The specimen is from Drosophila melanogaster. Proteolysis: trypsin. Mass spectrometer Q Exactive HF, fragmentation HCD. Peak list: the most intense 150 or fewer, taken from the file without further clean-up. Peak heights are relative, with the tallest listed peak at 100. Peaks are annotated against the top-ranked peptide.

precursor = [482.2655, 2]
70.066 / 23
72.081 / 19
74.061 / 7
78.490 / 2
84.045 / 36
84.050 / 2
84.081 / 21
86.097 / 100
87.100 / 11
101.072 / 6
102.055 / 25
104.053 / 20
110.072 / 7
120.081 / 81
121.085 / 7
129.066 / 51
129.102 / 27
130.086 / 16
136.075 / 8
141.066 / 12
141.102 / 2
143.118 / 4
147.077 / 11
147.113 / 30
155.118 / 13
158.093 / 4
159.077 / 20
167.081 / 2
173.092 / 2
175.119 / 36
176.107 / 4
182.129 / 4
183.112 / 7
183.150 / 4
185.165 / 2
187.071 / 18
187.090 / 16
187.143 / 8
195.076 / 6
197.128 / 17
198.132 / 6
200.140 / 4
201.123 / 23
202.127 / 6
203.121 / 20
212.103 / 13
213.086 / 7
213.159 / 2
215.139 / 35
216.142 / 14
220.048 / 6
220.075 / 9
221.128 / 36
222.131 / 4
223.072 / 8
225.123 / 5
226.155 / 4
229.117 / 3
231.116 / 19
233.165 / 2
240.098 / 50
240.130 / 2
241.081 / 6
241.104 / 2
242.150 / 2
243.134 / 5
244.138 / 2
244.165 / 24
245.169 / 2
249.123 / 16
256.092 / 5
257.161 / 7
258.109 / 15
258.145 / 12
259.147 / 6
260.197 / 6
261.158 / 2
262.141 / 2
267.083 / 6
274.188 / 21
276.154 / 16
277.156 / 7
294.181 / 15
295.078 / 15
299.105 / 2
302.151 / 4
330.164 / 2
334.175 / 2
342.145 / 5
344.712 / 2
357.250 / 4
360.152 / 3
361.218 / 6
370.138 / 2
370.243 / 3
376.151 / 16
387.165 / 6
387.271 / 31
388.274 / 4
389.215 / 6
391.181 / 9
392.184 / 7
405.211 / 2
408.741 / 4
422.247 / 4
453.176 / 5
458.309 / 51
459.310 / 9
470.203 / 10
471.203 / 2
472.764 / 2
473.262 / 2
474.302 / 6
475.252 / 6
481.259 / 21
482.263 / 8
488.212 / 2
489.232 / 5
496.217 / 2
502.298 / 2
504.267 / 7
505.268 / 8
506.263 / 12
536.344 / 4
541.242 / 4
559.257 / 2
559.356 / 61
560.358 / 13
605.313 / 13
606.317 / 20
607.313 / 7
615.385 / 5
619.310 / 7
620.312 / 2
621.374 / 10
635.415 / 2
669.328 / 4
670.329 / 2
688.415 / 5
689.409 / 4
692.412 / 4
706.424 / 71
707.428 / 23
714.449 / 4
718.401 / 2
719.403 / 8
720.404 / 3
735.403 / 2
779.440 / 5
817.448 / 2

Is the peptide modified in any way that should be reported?
No, there is none to report.

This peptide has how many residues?
Its length is 8 residues.

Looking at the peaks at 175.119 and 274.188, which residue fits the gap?
The distance between the peaks is 99.069, which fits the residue mass of valine (V), 99.068.

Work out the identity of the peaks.
175.119 → y1
274.188 → y2
387.271 → y3
458.309 → y4
559.356 → y5
706.424 → y6
258.109 → b2
158.093 → y1-NH3
257.161 → y2-NH3
370.243 → y3-NH3
688.415 → y6-H2O
344.712 → y6-H2O 2+
408.741 → y7-H2O 2+
240.098 → b2-H2O
241.081 → b2-NH3
387.165 → b3-H2O
488.212 → b4-H2O
559.257 → b5-H2O
102.055 → a1
473.262 → parent-H2O 2+
482.263 → parent 2+
72.081 → V immonium
74.061 → T immonium
84.045 → E-H2O immonium
86.097 → L/I immonium
101.072 → Q immonium
120.081 → F immonium
87.100 → L/I immonium iso1
121.085 → F immonium iso1
241.104 → b2-H2O iso1
388.274 → y3 iso1
459.310 → y4 iso1
560.358 → y5 iso1
707.428 → y6 iso1

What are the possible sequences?
EQFTALVR - near certain